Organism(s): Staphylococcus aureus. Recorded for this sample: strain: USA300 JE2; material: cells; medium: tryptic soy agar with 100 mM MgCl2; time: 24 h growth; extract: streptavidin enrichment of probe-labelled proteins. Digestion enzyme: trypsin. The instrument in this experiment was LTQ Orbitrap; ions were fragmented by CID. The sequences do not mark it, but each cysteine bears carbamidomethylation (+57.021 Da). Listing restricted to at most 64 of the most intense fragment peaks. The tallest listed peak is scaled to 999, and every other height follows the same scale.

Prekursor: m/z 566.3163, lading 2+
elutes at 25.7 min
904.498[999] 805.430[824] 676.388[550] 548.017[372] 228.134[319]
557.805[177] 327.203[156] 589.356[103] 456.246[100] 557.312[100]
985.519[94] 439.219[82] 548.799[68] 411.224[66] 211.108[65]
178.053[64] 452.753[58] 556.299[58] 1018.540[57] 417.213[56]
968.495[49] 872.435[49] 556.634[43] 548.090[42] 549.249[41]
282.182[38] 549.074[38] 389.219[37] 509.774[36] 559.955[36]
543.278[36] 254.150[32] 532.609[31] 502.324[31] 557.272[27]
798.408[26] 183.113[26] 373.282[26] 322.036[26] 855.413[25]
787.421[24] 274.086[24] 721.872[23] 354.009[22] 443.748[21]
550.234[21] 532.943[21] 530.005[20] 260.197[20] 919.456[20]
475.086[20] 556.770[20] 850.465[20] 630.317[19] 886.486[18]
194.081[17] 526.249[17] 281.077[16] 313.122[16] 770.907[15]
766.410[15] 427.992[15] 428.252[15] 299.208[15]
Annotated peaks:
260.197: y2
373.282: y3
502.324: y4
589.356: y5
676.388: y6
805.430: y7
904.498: y8
452.753: y8(2+)
1018.540: y9
509.774: y9(2+)
228.134: b2
327.203: b3
456.246: b4
543.278: b5
872.435: b8
985.519: b9
787.421: y7-H2O
886.486: y8-H2O
443.748: y8-H2O(2+)
211.108: b2-NH3
439.219: b4-NH3
526.249: b5-NH3
855.413: b8-NH3
968.495: b9-NH3
299.208: a3
428.252: a4
557.312: precursor-H2O(2+)
557.805: precursor-NH3(2+)
Candidate: LNVESSEIIK
Estimated probability: 0.99
Other possibilities: none
Mods: none; Matched intensity: 74%; Bond coverage: 9 of 9; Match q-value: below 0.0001; Protein's organism: Staphylococcus aureus